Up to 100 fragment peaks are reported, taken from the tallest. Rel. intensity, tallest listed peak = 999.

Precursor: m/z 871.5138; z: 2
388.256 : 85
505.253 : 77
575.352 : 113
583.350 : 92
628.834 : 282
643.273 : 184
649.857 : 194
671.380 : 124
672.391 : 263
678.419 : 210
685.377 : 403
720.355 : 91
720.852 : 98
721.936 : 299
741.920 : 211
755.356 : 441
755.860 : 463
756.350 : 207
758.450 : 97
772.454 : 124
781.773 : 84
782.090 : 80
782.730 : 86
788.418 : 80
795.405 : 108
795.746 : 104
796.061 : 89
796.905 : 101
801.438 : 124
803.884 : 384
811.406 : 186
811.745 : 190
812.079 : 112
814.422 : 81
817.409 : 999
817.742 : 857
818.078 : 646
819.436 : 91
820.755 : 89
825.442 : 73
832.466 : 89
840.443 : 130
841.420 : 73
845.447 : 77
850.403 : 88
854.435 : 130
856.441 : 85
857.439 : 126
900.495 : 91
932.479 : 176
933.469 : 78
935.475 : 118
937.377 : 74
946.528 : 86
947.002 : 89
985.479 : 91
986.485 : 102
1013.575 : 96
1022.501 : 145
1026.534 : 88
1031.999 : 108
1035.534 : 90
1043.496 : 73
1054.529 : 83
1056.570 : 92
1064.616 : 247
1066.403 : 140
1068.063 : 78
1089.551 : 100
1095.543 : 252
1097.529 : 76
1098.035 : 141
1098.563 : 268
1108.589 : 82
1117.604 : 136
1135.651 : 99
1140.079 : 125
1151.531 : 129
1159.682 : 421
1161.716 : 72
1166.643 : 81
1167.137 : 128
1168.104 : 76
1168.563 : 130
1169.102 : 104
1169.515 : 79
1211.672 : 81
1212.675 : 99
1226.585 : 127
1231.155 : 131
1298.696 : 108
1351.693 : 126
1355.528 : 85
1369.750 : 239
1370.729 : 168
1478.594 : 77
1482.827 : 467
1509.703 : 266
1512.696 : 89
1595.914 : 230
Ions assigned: 583.350 b6 | 649.857 b12²⁺ | 678.419 y6 | 685.377 b13²⁺ | 721.936 y13²⁺ | 741.920 b14²⁺ | 1064.616 b10 | 1135.651 b11 | 1159.682 y10 | 1298.696 b12 | 1369.750 b13 | 1482.827 b14 | 1595.914 b15
Match: LGEVALPLRDAYALLK (prob. 0.99)
Modifications: none
Theoretical neutral mass: 1741.0138 Da
Mass error: -0.4 ppm
Intensity explained: 20%
Bonds covered: 8 of 15
Precursor neutral mass: 1741.013 Da

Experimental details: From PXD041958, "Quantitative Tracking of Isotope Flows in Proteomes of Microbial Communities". Sample conditions: organism: acid mine drainage microbial community; material: biofilm; time: time point 0; setting: laboratory bioreactor, 40 °C, aerobic. Proteins were cut into peptides with trypsin. Fragment spectra were generated by CID and measured on LTQ Orbitrap Velos.